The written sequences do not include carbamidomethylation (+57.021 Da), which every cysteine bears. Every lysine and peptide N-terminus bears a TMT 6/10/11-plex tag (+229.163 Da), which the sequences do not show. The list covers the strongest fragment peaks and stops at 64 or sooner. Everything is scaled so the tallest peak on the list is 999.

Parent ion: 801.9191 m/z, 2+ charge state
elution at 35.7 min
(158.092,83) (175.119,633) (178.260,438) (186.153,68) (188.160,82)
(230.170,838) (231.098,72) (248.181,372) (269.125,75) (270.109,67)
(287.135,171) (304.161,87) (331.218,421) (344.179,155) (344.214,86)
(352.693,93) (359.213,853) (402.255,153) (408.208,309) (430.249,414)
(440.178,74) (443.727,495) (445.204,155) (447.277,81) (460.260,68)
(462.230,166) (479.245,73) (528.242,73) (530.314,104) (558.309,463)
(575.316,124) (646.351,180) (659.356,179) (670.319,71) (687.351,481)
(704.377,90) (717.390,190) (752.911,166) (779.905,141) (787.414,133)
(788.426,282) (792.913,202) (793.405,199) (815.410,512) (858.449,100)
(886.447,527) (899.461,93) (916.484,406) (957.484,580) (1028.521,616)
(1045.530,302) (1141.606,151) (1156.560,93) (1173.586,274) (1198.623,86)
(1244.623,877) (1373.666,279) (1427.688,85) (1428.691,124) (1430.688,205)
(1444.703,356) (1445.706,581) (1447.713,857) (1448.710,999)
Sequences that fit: {"EAQEQAAALGTER": 0.99}
Modified residues: only the fixed ones
Chemical formula: C63[13C]4H112N19[15N]O25
Calculated mass: 1601.8212 Da
Precursor mass error: +1.5 ppm
Matched intensity: 63%
Bonds covered: 12 of 12
Measured neutral mass: 1601.824 Da
Peak assignments: 158.092 [y1-NH3] | 175.119 [y1] | 230.170 [cleaved tag] | 231.098 [internal-TE] | 287.135 [y2-NH3] | 304.161 [y2] | 331.218 [a1] | 359.213 [b1] | 402.255 [a2] | 430.249 [b2] | 445.204 [y4-NH3] | 462.230 [y4] | 530.314 [a3] | 558.309 [b3] | 575.316 [y5] | 646.351 [y6] | 659.356 [a4] | 670.319 [b4-NH3] | 687.351 [b4] | 717.390 [y7] | 787.414 [a5] | 788.426 [y8] | 792.913 [precursor-H2O^2+] | 793.405 [precursor-NH3^2+] | 815.410 [b5] | 858.449 [a6] | 886.447 [b6] | 899.461 [y9-NH3] | 916.484 [y9] | 957.484 [b7] | 1028.521 [b8] | 1045.530 [y10] | 1141.606 [b9] | 1156.560 [y11-NH3] | 1173.586 [y11] | 1198.623 [b10] | 1244.623 [y12]

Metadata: The sample material stems from Cricetulus griseus. Digestion of the proteins employed trypsin. Instrument: Orbitrap Fusion Lumos (fragmentation by HCD).